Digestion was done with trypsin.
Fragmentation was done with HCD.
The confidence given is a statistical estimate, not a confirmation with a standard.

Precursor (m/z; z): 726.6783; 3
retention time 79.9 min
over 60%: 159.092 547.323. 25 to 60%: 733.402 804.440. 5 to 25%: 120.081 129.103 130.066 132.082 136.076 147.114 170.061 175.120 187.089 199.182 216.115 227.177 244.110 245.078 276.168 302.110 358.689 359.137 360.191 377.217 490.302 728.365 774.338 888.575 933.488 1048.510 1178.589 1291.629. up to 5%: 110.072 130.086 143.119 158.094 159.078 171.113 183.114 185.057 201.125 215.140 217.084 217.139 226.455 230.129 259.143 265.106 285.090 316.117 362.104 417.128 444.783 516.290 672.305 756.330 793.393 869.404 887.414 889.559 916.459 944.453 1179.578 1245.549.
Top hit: LLMDDEGLGWDEAWGITTR (near certain)
Modified residues: none; Chemical formula: C96H144N24O32S; Calculated monoisotopic mass: 2177.0099 Da; Precursor error: +1.4 ppm; Explained intensity: 74%; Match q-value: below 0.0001; Measured neutral mass: 2177.013 Da
Fragment annotation: internal GL-CO (143.119) | y1-NH3 (158.094) | W immonium (159.092) | internal GL (171.113) | y1 (175.120) | a2 (199.182) | internal IT (215.140) | internal GW-CO (216.115) | internal DE-CO (217.084) | b2 (227.177) | internal GW (244.110) | internal DE (245.078) | y2-NH3 (259.143) | y2 (276.168) | internal DEA (316.117) | y6-NH3++ (358.689) | internal GWD (359.137) | y3-NH3 (360.191) | internal MDD (362.104) | y3 (377.217) | internal DDEG (417.128) | y4 (490.302) | y5 (547.323) | y6 (733.402) | b7-H2O (756.330) | b7 (774.338) | y7 (804.440) | b8-H2O (869.404) | b8 (887.414) | y8-NH3 (916.459) | y8 (933.488) | b9 (944.453) | y9 (1048.510) | b11 (1245.549) | y11 (1291.629)